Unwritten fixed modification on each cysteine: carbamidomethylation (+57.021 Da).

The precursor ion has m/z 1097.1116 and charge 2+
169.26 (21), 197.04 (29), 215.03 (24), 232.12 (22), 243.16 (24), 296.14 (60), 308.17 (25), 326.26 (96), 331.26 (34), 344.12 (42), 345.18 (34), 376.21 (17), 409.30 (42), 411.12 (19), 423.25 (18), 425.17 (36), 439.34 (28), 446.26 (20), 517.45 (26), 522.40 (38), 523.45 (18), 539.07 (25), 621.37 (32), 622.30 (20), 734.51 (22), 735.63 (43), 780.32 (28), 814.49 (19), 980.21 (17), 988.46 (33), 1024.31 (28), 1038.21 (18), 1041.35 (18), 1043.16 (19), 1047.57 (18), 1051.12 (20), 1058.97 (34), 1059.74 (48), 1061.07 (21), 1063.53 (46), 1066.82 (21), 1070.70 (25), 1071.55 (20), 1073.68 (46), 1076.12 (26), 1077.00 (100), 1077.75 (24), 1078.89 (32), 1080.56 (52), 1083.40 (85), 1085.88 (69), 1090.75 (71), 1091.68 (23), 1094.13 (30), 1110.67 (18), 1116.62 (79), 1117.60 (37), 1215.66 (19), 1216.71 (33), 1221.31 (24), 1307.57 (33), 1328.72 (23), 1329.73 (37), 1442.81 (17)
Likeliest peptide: ELTLPVVIIVGADDQIADVGR, probability 0.99
Modifications: none | Molecular formula: C97H165N25O32 | Theoretical neutral mass: 2192.2052 Da | Error: +1.5 ppm | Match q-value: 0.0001 | Protein match: Alpha/beta hydrolase fold protein (Mchl_0087, B7L1E9) | Location: 264-284 | Protein's organism: Methylorubrum extorquens | Residues whose order the peaks leave open: E1-L2, L4-I8, D13-I16, G20-R21
What each peak is:
ion	m/z
a2 or y2-NH3	215.03
y2	232.12
b2	243.16
b3-H2O	326.26
y3	331.26
b3	344.12
b4-H2O	439.34
y4	446.26
y5	517.45
b7-H2O	734.51
y9	988.46
y10	1059.74
b10	1077.75
y11	1116.62
y11 isotope	1117.60
y12	1215.66
y13	1328.72

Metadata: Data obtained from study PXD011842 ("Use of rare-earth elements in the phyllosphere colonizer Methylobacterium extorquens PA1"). Organism(s): Methylorubrum extorquens PA1. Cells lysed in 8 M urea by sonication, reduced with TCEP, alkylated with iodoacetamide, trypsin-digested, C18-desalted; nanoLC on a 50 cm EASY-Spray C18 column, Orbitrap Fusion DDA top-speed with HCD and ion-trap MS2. Conditions of this sample: strain: PA1; material: bacterial cells; setting: in planta (Arabidopsis thaliana phyllosphere). Digestion enzyme: trypsin. Measured on Orbitrap Fusion (HCD). Fragment tolerance: 0.5 m/z.